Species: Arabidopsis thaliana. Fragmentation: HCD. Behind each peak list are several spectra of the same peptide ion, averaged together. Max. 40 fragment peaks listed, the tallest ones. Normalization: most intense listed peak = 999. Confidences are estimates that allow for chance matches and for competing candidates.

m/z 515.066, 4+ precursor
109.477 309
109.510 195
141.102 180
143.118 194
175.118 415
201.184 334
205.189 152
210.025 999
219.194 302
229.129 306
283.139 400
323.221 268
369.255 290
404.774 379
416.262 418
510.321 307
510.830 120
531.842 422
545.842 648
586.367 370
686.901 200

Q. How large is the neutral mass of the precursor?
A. A neutral mass of 2056.235 Da follows from (m/z − 1.00728) × 4.

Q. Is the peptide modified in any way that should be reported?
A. Yes, this peptide carries an iTRAQ 8-plex tag on the N-terminus and an iTRAQ 8-plex tag on K1.

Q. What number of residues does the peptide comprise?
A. It has 16 residues.

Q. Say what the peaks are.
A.
y1: 175.12
y2-NH3: 229.13
int(PAN): 283.14
b1++: 369.26
b2++: 404.77
y4: 416.26
b5++: 510.32
b5++ isotope: 510.83
b6++: 545.84
y6: 586.37
b9++: 686.90

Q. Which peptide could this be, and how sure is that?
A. [+304.2054]-K[+304.2054]APGGAPANVAVGIAR
Match probability: 0.99
Runners-up: none